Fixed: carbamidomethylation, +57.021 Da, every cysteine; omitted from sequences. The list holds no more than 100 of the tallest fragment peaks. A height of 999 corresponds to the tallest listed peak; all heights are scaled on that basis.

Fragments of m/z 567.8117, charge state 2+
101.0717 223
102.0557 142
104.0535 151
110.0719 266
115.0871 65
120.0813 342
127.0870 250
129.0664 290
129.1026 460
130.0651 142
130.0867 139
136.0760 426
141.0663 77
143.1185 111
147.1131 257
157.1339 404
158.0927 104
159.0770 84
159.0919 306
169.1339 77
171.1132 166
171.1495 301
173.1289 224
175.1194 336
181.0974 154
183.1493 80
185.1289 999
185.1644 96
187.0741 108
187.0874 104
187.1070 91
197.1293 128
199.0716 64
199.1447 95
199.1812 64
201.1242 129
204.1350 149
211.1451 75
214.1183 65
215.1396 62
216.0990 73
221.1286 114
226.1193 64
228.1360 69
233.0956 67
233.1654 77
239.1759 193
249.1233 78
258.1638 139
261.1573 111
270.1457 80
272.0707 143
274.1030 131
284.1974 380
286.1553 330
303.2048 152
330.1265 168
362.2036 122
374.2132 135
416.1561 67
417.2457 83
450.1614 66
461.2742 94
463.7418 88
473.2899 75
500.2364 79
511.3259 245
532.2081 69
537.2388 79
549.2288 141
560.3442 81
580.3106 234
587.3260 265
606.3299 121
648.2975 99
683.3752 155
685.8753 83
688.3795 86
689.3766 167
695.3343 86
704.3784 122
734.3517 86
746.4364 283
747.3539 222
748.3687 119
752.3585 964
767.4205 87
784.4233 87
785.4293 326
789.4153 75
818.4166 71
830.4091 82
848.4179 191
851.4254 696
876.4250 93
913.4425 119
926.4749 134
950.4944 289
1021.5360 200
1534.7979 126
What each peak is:
147.1131  y1 +K
204.1350  y2 +G
303.2048  y3 +V
417.2457  y4 +N
580.3106  y5 +Y
695.3343  y6 +D
752.3585  y7 +G
851.4254  y8 +V
950.4944  y9 +V
1021.5360  y10 +A
185.1289  b2 +IA
284.1974  b3 +V
129.1026  y1-H2O
130.0867  y1-NH3
187.1070  y2-NH3
734.3517  y7-H2O
157.1339  a2
450.1614  internal GDYN
136.0760  immonium Y
Peptide call: IAVVGDYNVGK (prob. 99%)
Elemental formula: C51H83N13O16 | Mass error: +0.7 ppm | Matched intensity: 36% | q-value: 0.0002 | From protein: Small GTP-binding rab protein, putative (Tb08.28A12.160, Q57WL6) | Protein positions: 43-53 | Protein's organism: Trypanosoma brucei | Order not fixed by the main ion series: none

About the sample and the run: Sample from Trypanosoma brucei. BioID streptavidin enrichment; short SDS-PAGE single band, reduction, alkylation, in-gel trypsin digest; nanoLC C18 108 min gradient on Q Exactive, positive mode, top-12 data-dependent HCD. Experimental condition: material: cells; time: bloodstream form. Protease for the digest: trypsin. Spectrometer: Q Exactive. Fragments with a clear isotope pattern were recalculated as singly charged ions.